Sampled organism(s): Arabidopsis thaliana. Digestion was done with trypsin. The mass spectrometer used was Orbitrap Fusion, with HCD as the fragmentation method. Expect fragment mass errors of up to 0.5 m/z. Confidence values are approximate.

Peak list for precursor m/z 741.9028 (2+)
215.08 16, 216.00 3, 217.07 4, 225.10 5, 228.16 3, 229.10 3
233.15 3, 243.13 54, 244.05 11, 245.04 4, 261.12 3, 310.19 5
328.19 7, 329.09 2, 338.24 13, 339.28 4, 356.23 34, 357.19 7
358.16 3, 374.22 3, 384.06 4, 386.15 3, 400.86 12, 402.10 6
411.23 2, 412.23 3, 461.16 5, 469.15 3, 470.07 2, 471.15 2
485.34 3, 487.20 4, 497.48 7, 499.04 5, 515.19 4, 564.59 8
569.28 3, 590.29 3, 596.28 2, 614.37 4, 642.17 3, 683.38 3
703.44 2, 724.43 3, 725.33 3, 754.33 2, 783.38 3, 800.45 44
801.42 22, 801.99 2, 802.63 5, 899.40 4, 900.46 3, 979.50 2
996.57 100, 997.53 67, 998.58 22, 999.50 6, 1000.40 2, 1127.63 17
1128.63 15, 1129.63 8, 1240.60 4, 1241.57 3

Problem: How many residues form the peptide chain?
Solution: 13 residues long.

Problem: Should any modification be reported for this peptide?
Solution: No, there is none to report.

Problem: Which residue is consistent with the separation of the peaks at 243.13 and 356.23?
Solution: For a gap of 113.10, the match is leucine or isoleucine (L/I), with residue mass 113.08.

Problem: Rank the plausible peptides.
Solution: ELIMPVPLETGQR, probability 99%

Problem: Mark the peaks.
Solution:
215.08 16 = a2, 216.00 3 = ?, 217.07 4 = ?, 225.10 5 = b2-H2O, 228.16 3 = ?, 229.10 3 = ?
233.15 3 = ?, 243.13 54 = b2, 244.05 11 = ?, 245.04 4 = ?, 261.12 3 = ?, 310.19 5 = ?
328.19 7 = a3, 329.09 2 = ?, 338.24 13 = b3-H2O, 339.28 4 = ?, 356.23 34 = b3, 357.19 7 = b3 13C
358.16 3 = ?, 374.22 3 = ?, 384.06 4 = ?, 386.15 3 = ?, 400.86 12 = y7(2+), 402.10 6 = ?
411.23 2 = ?, 412.23 3 = ?, 461.16 5 = y4, 469.15 3 = ?, 470.07 2 = ?, 471.15 2 = ?
485.34 3 = ?, 487.20 4 = b4, 497.48 7 = ?, 499.04 5 = ?, 515.19 4 = ?, 564.59 8 = ?
569.28 3 = ?, 590.29 3 = y5, 596.28 2 = ?, 614.37 4 = ?, 642.17 3 = ?, 683.38 3 = b6
703.44 2 = y6, 724.43 3 = ?, 725.33 3 = ?, 754.33 2 = ?, 783.38 3 = y7-NH3, 800.45 44 = y7
801.42 22 = y7 13C, 801.99 2 = ?, 802.63 5 = ?, 899.40 4 = ?, 900.46 3 = ?, 979.50 2 = y9-NH3
996.57 100 = y9, 997.53 67 = y9 13C, 998.58 22 = ?, 999.50 6 = ?, 1000.40 2 = ?, 1127.63 17 = y10
1128.63 15 = y10 13C, 1129.63 8 = ?, 1240.60 4 = y11, 1241.57 3 = y11 13C